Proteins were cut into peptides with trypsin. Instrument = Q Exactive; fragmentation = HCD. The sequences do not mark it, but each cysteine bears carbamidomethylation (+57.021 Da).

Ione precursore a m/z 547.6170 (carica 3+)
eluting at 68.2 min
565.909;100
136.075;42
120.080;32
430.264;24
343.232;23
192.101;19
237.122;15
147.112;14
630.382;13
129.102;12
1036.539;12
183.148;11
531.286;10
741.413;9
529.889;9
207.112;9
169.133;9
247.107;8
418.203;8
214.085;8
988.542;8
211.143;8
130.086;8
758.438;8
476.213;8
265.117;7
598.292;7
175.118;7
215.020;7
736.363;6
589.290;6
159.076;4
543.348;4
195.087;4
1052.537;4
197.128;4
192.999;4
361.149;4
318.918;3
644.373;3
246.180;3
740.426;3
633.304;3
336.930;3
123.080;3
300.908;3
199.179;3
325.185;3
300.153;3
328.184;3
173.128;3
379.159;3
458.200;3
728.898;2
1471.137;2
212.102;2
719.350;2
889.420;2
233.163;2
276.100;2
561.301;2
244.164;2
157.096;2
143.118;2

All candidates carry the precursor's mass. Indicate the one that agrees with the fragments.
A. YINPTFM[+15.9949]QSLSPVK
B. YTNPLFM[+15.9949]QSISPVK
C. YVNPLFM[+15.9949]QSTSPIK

Chosen: B (YTNPLFM[+15.9949]QSISPVK).

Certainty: 99%
Marked peaks:
* 147.112 = y1 +K
* 246.180 = y2 +V
* 343.232 = y3 +P
* 430.264 = y4 +S
* 543.348 = y5 +I
* 630.382 = y6 +S
* 758.438 = y7 +Q
* 1052.537 = y9 +FM[+15.9949]
* 265.117 = b2 +YT
* 379.159 = b3 +N
* 476.213 = b4 +P
* 589.290 = b5 +L
* 736.363 = b6 +F
* 129.102 = y1-H2O
* 130.086 = y1-NH3
* 740.426 = y7-H2O
* 741.413 = y7-NH3
* 988.542 = y9-CH4SO
* 247.107 = b2-H2O
* 361.149 = b3-H2O
* 458.200 = b4-H2O
* 237.122 = a2
* 561.301 = a5
* 169.133 = int PV-CO
* 183.148 = int PL-CO
* 197.128 = int PV
* 211.143 = int PL
* 212.102 = int NP
* 276.100 = int M[+15.9949]Q
* 325.185 = int NPL
* 633.304 = int PLFM[+15.9949]Q
* 120.080 = imm(F)
* 136.075 = imm(Y)